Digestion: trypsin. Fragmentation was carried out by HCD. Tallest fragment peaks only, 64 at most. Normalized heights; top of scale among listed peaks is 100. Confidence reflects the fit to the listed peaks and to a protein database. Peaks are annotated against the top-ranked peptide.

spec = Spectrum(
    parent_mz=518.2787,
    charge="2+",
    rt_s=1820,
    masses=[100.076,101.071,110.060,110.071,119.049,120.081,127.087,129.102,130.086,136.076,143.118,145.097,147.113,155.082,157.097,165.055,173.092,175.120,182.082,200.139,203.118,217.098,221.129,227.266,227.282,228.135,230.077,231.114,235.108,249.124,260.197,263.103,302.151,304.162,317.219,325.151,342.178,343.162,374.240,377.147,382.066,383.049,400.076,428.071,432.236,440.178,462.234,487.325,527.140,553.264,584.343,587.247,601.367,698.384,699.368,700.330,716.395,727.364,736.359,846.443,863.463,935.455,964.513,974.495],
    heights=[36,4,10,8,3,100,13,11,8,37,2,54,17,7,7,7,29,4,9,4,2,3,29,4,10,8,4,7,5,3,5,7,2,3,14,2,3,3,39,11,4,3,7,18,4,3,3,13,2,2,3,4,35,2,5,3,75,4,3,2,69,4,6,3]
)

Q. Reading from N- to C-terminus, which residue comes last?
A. Residue: lysine (K).

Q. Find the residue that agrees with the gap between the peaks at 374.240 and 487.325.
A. The gap equals 113.085 and corresponds to leucine or isoleucine (L/I), which has a residue mass of 113.084.

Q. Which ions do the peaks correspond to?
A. {"147.113": "y1 +K", "260.197": "y2 +L", "317.219": "y3 +G", "374.240": "y4 +G", "487.325": "y5 +I", "601.367": "y6 +N", "716.395": "y7 +D", "863.463": "y8 +F", "432.236": "y8 2+", "964.513": "y9 +T", "173.092": "b2 +AT", "129.102": "y1-H2O", "130.086": "y1-NH3", "584.343": "y6-NH3", "698.384": "y7-H2O", "699.368": "y7-NH3", "846.443": "y8-NH3", "155.082": "b2-H2O", "302.151": "b3-H2O", "145.097": "a2", "200.139": "NI-CO internal", "221.129": "TF-CO internal", "228.135": "NI internal", "230.077": "DN internal", "231.114": "TF-H2O internal", "235.108": "FD-CO internal", "249.124": "TF internal", "263.103": "FD internal", "342.178": "NIGG internal", "343.162": "DNI internal", "377.147": "FDN internal", "120.081": "imm(F)"}

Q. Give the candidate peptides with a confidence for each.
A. {"ATFDNIGGLK": "very strong"}

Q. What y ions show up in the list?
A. y1, y2, y3, y4, y5, y6, y7, y8 and y9.

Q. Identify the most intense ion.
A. The signal at m/z 120.081 corresponds to imm(F), namely the immonium ion of phenylalanine.

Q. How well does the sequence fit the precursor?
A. The expected m/z is 518.2771, making the error +3.1 ppm.

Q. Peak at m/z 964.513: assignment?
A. That's y9 at m/z 964.513, in other words the last 9 residues (TFDNIGGLK), charge 1+.